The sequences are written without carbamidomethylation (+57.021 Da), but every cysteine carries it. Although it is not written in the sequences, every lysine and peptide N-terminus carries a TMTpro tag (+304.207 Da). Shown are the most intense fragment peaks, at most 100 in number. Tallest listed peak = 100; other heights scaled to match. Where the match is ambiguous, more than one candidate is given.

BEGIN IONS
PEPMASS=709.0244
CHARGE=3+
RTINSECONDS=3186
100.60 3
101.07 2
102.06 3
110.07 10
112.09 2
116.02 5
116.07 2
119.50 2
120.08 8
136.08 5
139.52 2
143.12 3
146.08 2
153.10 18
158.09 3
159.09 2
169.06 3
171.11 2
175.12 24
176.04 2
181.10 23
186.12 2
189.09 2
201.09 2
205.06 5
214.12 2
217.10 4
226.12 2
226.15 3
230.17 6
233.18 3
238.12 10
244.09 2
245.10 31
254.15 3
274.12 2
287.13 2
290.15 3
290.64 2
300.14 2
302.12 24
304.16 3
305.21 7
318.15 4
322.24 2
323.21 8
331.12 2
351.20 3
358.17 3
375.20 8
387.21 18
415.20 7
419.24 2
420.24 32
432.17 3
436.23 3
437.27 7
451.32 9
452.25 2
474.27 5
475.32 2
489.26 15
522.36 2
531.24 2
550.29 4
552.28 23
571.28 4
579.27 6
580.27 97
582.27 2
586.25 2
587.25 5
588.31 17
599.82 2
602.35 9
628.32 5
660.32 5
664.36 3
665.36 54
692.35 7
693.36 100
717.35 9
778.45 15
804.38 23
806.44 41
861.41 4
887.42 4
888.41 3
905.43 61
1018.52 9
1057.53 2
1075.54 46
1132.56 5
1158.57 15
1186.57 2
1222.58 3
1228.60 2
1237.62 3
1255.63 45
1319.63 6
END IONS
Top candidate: DCLIPM[+15.9949]GITSENVAER [99%]
Molecular formula: C82[13C]7H150N22[15N]2O31S2 | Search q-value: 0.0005 | From protein: 3-ketoacyl-CoA thiolase, peroxisomal (ACAA1, P09110)
Peaks accounted for:
mz,ion
693.36,b3
580.27,b2
905.43,y8
665.36,a3
1075.54,y10
1255.63,y12-CH4SO
806.44,b4
420.24,b1
245.10,int(PM[+15.9949])
302.12,int(PM[+15.9949]G)
175.12,y1
804.38,y7
552.28,a2
387.21,int(CLI)
588.31,y5
1158.57,y11-CH4SO
778.45,a4
717.35,y6
1018.52,y9
375.20,y3
415.20,int(IPM[+15.9949]G)
305.21,whole tag
1319.63,y12
660.32,y12²⁺
205.06,int(M[+15.9949]G)
474.27,y4
628.32,y12-CH4SO²⁺
318.15,int(M[+15.9949]GI)
571.28,y5-NH3
887.42,y8-H2O
217.10,int(PM[+15.9949]-CO)
158.09,y1-NH3
143.12,int(GI-CO)
432.17,int(TSEN)
1222.58,y11
304.16,y2
358.17,y3-NH3
102.06,Imm-E
888.41,y8-NH3
171.11,int(GI)
1057.53,y10-H2O
331.12,int(SEN)
112.09,Imm-R-NH3
287.13,y2-NH3
274.12,int(CL)
244.09,int(EN)
186.12,int(NV-CO)
201.09,int(AE)
214.12,int(NV)
189.09,int(TS)

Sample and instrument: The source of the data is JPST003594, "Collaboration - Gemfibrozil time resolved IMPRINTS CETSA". Sample origin: Homo sapiens. Experimental condition: strain: PC3; fraction: 8. Peptides were produced with trypsin as the protease. The instrument was Q Exactive, and the fragmentation method was HCD.